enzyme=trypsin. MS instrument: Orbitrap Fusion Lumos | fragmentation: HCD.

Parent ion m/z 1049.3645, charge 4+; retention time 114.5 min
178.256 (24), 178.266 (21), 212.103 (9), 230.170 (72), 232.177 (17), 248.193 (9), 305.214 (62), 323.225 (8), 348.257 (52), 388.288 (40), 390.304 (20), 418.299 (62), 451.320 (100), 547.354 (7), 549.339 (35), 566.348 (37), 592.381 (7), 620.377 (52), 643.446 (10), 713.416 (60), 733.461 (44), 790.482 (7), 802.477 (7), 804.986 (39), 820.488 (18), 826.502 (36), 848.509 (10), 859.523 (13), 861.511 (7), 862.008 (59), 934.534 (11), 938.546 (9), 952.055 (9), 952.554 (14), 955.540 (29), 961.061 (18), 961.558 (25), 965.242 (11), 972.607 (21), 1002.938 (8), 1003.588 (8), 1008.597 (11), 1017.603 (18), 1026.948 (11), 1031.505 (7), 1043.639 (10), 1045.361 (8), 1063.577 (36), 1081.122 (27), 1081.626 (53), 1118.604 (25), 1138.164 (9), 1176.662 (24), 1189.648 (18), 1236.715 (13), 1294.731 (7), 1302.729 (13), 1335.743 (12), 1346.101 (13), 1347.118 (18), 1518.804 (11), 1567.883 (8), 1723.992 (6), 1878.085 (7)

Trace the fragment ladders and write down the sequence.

For precursor m/z 1049.3645 and charge 4+: neutral mass 4193.429 Da.

y series from the C-terminal end, starting value H2O + H+ (19.018):
y1 451.320: +432.302 = K(+304.21)
y2 566.348: +115.028 = D
y3 713.416: +147.068 = F
y4 826.502: +113.086 = L/I
y5 955.540: +129.038 = E
y6 1118.604: +163.064 = Y
y7 1189.648: +71.044 = A
y8 1302.729: +113.081 = L/I
y10 1518.804: +216.075 = a gap that may be D + T, or E + S (this step gives no order)
From the last y ion to the whole peptide (MH+): 2675.63 = residues left unassigned

Beginning at a proton (1.007), read the b ions from the N-terminus:
b1 418.299: +417.292 = L/I with the terminal +304.21
b2 549.339: +131.040 = M
b3 620.377: +71.038 = A
b4 733.461: +113.084 = L/I
b5 820.488: +87.027 = S
b6 934.534: +114.046 = N
b7 1063.577: +129.043 = E
b8 1176.662: +113.085 = L/I

Given the precursor mass, the b ion at 1176.662 and the y ion at 1518.804 break bonds that are 1499.98 apart: residues left unassigned

Putting the steps together: [+304.2071]-LMALSNEL(1499.98 Da)(216.075 Da)LAYELFDK[+304.2071]. This is not a full sequence. L is written for L/I.

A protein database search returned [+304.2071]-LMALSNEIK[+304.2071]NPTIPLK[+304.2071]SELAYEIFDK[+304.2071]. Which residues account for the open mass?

1499.98 Da is K[+304.2071]NPTIPLK[+304.2071], whose residues add up to 1499.968.
216.075 Da is SE, whose residues add up to 216.075.
The whole peptide comes to 4193.417 Da, against 4193.429 measured.

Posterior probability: 99%
Peak identities:
mz,ion
451.32,y1 +K[+304.2071]
566.35,y2 +D
713.42,y3 +F
826.50,y4 +I
955.54,y5 +E
1118.60,y6 +Y
1189.65,y7 +A
1302.73,y8 +L
1518.80,y10 +SE
1081.12,y13^2 +PLK[+304.2071]
1236.72,y16^2 +PTI
418.30,b1 +[+304.2071]-L
549.34,b2 +M
620.38,b3 +A
733.46,b4 +L
820.49,b5 +S
934.53,b6 +N
1063.58,b7 +E
1176.66,b8 +I
804.99,b9^2 +K[+304.2071]
862.01,b10^2 +N
961.06,b12^2 +PT
1017.60,b13^2 +I
802.48,b5-18
952.06,b12-18^2
952.55,b12-17^2
1008.60,b13-18^2
390.30,a1
592.38,a3
212.10,int(NP)
547.35,int(K[+304.2071]N)
643.45,int(PLK[+304.2071])
859.52,int(PLK[+304.2071]SE)
972.61,int(PLK[+304.2071]SEL)
305.21,whole tag
961.56,b12^2 isotope
1081.63,y13^2 isotope